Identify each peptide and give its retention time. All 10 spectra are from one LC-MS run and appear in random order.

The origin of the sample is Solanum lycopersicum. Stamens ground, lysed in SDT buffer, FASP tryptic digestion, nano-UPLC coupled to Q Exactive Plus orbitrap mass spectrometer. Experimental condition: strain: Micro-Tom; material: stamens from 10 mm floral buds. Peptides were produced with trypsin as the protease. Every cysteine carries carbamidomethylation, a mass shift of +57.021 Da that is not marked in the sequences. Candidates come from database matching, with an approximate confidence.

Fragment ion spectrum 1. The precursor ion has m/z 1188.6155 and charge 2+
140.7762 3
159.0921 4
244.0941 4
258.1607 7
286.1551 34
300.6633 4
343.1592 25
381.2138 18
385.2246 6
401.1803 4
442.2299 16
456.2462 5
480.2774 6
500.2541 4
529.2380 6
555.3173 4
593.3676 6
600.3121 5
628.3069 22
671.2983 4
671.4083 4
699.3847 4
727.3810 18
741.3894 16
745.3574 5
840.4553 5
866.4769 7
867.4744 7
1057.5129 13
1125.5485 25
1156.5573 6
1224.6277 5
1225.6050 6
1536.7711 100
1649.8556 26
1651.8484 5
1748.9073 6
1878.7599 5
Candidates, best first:
1) VWVDQVLPSQVGSDSWLVSFK (prob. 99%)
Identified fragments: [(159.0921, "immonium W"), (244.0941, "int(DQ)"), (258.1607, "a2"), (286.1551, "b2"), (343.1592, "int(VDQ)"), (381.2138, "y3"), (385.2246, "b3"), (401.1803, "int(WVD)"), (442.2299, "int(VDQV)"), (456.2462, "int(DQVL)"), (480.2774, "y4"), (500.2541, "b4"), (529.2380, "int(WVDQ)"), (593.3676, "y5"), (600.3121, "a5"), (628.3069, "b5"), (699.3847, "a6"), (727.3810, "b6"), (840.4553, "b7"), (866.4769, "y7"), (867.4744, "y7 isotope"), (1125.5485, "y10"), (1224.6277, "y11"), (1536.7711, "y14"), (1649.8556, "y15"), (1748.9073, "y16")]
Eluted at 104.1 min

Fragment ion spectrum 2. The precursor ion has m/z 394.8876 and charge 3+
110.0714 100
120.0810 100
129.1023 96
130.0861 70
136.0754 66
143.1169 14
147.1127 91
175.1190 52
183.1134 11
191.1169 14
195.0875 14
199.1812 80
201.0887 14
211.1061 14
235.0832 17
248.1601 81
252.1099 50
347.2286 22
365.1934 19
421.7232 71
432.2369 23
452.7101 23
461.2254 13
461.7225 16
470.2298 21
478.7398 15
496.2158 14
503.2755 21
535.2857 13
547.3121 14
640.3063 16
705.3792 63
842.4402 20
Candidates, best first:
1) LLNHGTAEVTK (prob. 99%)
Identified fragments: [(110.0714, "immonium H"), (129.1023, "y1-H2O"), (130.0861, "y1-NH3"), (147.1127, "y1"), (195.0875, "int(HG)"), (199.1812, "a2"), (201.0887, "int(AE)"), (248.1601, "y2"), (252.1099, "int(NH)"), (347.2286, "y3"), (365.1934, "int(LNH)"), (421.7232, "y8²⁺"), (470.2298, "y9-NH3²⁺"), (478.7398, "y9²⁺"), (535.2857, "y10²⁺"), (547.3121, "y5"), (705.3792, "y7"), (842.4402, "y8")]
Eluted at 28.2 min

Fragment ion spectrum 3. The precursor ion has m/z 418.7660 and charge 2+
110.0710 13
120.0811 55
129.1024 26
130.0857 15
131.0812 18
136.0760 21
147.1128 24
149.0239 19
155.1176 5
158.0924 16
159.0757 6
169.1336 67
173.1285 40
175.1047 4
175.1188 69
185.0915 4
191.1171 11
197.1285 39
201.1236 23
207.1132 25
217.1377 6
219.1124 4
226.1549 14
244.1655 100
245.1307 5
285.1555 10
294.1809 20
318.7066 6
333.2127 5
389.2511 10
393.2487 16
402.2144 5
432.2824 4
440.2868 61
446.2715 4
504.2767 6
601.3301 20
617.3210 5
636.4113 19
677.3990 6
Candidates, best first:
1) LSPVPVPK (prob. 98%)
Identified fragments: [(129.1024, "y1-H2O"), (130.0857, "y1-NH3"), (147.1128, "y1"), (173.1285, "a2"), (201.1236, "b2"), (226.1549, "y2-H2O"), (244.1655, "y2"), (294.1809, "int(PVP)"), (318.7066, "y6²⁺"), (393.2487, "int(PVPV)"), (440.2868, "y4"), (636.4113, "y6")]
Eluted at 46.6 min

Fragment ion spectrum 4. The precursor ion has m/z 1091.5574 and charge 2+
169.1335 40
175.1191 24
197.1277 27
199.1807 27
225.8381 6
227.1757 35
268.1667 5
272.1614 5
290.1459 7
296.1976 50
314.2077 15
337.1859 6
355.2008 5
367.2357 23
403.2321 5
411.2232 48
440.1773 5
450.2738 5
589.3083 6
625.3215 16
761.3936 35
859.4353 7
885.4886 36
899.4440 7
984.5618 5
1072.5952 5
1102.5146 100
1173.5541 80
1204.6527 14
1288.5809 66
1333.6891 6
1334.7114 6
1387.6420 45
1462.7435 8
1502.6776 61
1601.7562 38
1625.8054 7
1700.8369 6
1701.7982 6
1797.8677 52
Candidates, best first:
1) ILSAPVVDVDAPEDATWIDR (prob. 99%)
Identified fragments: [(169.1335, "int(PV-CO)"), (175.1191, "y1"), (197.1277, "int(PV)"), (199.1807, "a2"), (227.1757, "b2"), (268.1667, "int(APV)"), (272.1614, "int(LSA)"), (290.1459, "y2"), (296.1976, "b3-H2O"), (314.2077, "b3"), (355.2008, "int(SAPV)"), (367.2357, "b4-H2O"), (403.2321, "y3"), (411.2232, "int(PVVD)"), (589.3083, "y4"), (625.3215, "int(PVVDVD)"), (761.3936, "y6"), (899.4440, "y16²⁺"), (1102.5146, "y9"), (1173.5541, "y10"), (1288.5809, "y11"), (1387.6420, "y12"), (1502.6776, "y13"), (1601.7562, "y14"), (1797.8677, "y16")]
Eluted at 85.3 min

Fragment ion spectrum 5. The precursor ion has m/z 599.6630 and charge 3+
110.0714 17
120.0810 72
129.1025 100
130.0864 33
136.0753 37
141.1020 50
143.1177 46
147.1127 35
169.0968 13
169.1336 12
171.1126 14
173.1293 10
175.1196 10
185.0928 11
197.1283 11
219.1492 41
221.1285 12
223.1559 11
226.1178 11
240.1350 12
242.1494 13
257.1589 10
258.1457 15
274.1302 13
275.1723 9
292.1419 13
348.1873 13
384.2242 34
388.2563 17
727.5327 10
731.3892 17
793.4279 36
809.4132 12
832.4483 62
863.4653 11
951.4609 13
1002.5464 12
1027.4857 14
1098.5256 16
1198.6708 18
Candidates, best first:
1) APSNTKPVAVTDEVLQK (prob. 99%)
Identified fragments: [(129.1025, "y1-H2O"), (130.0864, "y1-NH3"), (141.1020, "a2"), (147.1127, "y1"), (169.0968, "b2"), (257.1589, "y2-H2O"), (258.1457, "y2-NH3"), (275.1723, "y2"), (388.2563, "y3"), (731.3892, "y6"), (832.4483, "y7"), (863.4653, "y16²⁺"), (1002.5464, "y9"), (1198.6708, "y11")]
Eluted at 48.8 min

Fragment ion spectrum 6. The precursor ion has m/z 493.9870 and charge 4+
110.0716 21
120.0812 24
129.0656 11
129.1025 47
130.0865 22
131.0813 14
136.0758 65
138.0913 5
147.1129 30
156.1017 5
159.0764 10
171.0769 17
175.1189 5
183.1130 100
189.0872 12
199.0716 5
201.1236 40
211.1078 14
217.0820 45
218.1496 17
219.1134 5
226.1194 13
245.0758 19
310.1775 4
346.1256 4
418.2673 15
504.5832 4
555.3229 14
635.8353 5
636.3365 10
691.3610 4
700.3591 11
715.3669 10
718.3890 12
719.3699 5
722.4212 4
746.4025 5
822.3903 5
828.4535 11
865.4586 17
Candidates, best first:
1) EVTDEEYNKFYHSLAK (prob. 99%)
Identified fragments: [(110.0716, "immonium H"), (120.0812, "immonium F"), (129.1025, "y1-H2O"), (130.0865, "y1-NH3"), (136.0758, "immonium Y"), (147.1129, "y1"), (189.0872, "int(TD-CO)"), (199.0716, "int(TD-H2O)"), (201.1236, "a2"), (211.1078, "b2-H2O"), (217.0820, "int(TD)"), (218.1496, "y2"), (245.0758, "int(DE)"), (346.1256, "int(TDE)"), (418.2673, "y4"), (555.3229, "y5"), (635.8353, "y10²⁺"), (700.3591, "y11²⁺"), (718.3890, "y6"), (822.3903, "y13²⁺"), (865.4586, "y7")]
Eluted at 57.4 min

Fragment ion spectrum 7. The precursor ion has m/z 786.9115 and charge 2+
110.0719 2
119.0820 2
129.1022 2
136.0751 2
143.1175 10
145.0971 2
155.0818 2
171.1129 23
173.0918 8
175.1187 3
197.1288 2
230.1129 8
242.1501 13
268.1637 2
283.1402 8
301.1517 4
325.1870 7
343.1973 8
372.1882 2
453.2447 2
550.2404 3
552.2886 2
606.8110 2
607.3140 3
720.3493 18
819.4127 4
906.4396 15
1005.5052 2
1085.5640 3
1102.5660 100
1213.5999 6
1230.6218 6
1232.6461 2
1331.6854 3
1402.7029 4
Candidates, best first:
1) AVATQPVSVGICGSAR (prob. 99%)
Identified fragments: [(143.1175, "a2"), (145.0971, "int(AT-CO)"), (155.0818, "int(AT-H2O)"), (171.1129, "b2"), (173.0918, "int(AT)"), (175.1187, "y1"), (197.1288, "int(PV)"), (230.1129, "int(TQ)"), (242.1501, "b3"), (283.1402, "int(ATQ-H2O)"), (301.1517, "int(ATQ)"), (325.1870, "b4-H2O"), (343.1973, "b4"), (453.2447, "b5-H2O"), (550.2404, "y5"), (606.8110, "y12-H2O²⁺"), (607.3140, "y12-H2O²⁺ isotope"), (720.3493, "y7"), (819.4127, "y8"), (906.4396, "y9"), (1005.5052, "y10"), (1102.5660, "y11"), (1213.5999, "y12-NH3"), (1230.6218, "y12"), (1331.6854, "y13"), (1402.7029, "y14")]
Eluted at 49.7 min

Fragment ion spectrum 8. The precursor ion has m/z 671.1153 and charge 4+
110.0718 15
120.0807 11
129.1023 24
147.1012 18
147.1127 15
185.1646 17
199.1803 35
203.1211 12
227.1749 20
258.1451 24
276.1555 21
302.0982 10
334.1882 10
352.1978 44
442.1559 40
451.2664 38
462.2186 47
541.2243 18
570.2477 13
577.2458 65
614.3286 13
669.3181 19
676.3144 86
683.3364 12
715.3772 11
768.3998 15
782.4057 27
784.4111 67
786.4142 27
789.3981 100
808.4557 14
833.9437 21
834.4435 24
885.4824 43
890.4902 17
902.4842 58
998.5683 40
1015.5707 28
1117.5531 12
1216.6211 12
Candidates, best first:
1) LTHVYTAVLKPDNDVLILVDGEEK (prob. 99%)
Identified fragments: [(110.0718, "immonium H"), (129.1023, "y1-H2O"), (147.1127, "y1"), (199.1803, "int(LI-CO)"), (227.1749, "int(LI)"), (258.1451, "y2-H2O"), (276.1555, "y2"), (302.0982, "int(DGE)"), (334.1882, "b3-H2O"), (352.1978, "b3"), (442.1559, "int(PDND)"), (451.2664, "b4"), (462.2186, "y4"), (541.2243, "int(PDNDV)"), (577.2458, "y5"), (614.3286, "b5"), (676.3144, "y6"), (715.3772, "b6"), (768.3998, "b7-H2O"), (784.4111, "b14²⁺"), (786.4142, "b7"), (789.3981, "y7"), (833.9437, "b15²⁺"), (834.4435, "b15²⁺ isotope"), (885.4824, "b8"), (890.4902, "b16²⁺"), (902.4842, "y8"), (998.5683, "b9"), (1015.5707, "y9")]
Eluted at 82.1 min

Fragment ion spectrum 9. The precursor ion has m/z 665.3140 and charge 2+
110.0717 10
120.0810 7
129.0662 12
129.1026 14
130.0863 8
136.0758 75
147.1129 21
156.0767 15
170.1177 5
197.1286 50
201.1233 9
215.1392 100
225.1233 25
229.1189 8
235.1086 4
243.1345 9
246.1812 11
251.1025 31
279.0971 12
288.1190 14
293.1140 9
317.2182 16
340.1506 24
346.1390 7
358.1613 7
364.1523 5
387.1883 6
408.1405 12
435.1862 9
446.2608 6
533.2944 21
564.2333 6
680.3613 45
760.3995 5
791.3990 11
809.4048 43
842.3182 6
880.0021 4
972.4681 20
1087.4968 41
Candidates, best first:
1) EIDYEFSEAVK (prob. 99%)
Identified fragments: [(120.0810, "immonium F"), (129.1026, "y1-H2O"), (130.0863, "y1-NH3"), (136.0758, "immonium Y"), (147.1129, "y1"), (201.1233, "int(ID-CO)"), (215.1392, "a2"), (225.1233, "b2-H2O"), (229.1189, "int(ID)"), (235.1086, "int(FS)"), (243.1345, "b2"), (246.1812, "y2"), (251.1025, "int(DY-CO)"), (279.0971, "int(DY)"), (288.1190, "int(SEA)"), (293.1140, "int(YE)"), (317.2182, "y3"), (340.1506, "b3-H2O"), (346.1390, "int(EFS-H2O)"), (358.1613, "b3"), (364.1523, "int(EFS)"), (387.1883, "int(SEAV)"), (408.1405, "int(DYE)"), (435.1862, "int(FSEA)"), (446.2608, "y4"), (533.2944, "y5"), (680.3613, "y6"), (791.3990, "y7-H2O"), (809.4048, "y7"), (972.4681, "y8"), (1087.4968, "y9")]
Eluted at 60.5 min

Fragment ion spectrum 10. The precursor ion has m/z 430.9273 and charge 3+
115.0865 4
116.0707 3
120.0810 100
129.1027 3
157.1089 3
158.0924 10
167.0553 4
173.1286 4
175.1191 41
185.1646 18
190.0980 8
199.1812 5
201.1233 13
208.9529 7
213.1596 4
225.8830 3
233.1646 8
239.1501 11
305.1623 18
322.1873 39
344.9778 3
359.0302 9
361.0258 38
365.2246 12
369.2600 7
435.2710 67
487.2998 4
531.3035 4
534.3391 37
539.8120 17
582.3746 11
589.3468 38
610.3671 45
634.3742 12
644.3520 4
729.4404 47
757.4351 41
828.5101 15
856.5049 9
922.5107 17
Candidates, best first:
1) IVRPSGFVIFR (prob. 99%)
Identified fragments: [(120.0810, "immonium F"), (157.1089, "y1-H2O"), (158.0924, "y1-NH3"), (175.1191, "y1"), (185.1646, "a2"), (213.1596, "b2"), (305.1623, "y2-NH3"), (322.1873, "y2"), (369.2600, "b3"), (435.2710, "y3"), (531.3035, "y9-NH3²⁺"), (534.3391, "y4"), (539.8120, "y9²⁺"), (582.3746, "a6"), (589.3468, "y10²⁺"), (610.3671, "b6"), (729.4404, "a7"), (757.4351, "b7"), (828.5101, "a8"), (856.5049, "b8"), (922.5107, "y8")]
Eluted at 72.7 min